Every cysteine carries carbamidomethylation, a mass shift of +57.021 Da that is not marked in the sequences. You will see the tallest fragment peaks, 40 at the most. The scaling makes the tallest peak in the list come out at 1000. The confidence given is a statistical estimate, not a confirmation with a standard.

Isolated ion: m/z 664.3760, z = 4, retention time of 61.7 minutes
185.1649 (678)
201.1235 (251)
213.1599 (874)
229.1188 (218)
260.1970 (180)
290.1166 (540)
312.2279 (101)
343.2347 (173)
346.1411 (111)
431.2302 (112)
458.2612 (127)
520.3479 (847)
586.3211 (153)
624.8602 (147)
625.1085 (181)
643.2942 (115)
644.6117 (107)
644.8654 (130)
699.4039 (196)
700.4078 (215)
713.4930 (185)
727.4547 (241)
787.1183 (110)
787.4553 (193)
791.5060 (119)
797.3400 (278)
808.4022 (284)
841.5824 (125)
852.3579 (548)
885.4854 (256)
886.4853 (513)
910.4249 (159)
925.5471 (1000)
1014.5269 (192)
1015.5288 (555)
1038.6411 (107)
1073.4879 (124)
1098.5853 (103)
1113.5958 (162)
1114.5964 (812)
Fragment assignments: y2 +IK = 260.1970; y6 = 713.4930; y7 +K = 841.5824; y9++ +PT = 520.3479; y13++ = 727.4547; y14++ +K = 791.5060; y21+++ = 787.1183; y22++++ +H = 624.8602; b8 = 797.3400; b9 +I = 910.4249; b10 +Y = 1073.4879; b15++ = 808.4022; y22++++ isotope = 625.1085; y21+++ isotope = 787.4553
Assignment: GTHGSELDIYKSVIDPTKLNIIIK
Confidence in the match: probable
PTMs: none
Elemental formula: C120H200N30O37
Calculated monoisotopic mass: 2653.4691 Da
Precursor error: +2.2 ppm
Matched intensity: 28%
Bond coverage: 10 of 23
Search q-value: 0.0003
Another precursor seems to contribute: VLVEWLQDPVK, charge 2, m/z 663.38; its peaks: b2 = 213.1599; b3 = 312.2279; y3 = 343.2347; y4 = 458.2612; y5 = 586.3211; y6 = 699.4039; y7 = 885.4854; y8 = 1014.5269; y9 = 1113.5958

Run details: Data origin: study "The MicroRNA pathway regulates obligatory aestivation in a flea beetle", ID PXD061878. The sample was taken from Psylliodes chrysocephalus. The digesting enzyme was trypsin. Fragmentation was carried out by HCD, with Q Exactive as the instrument.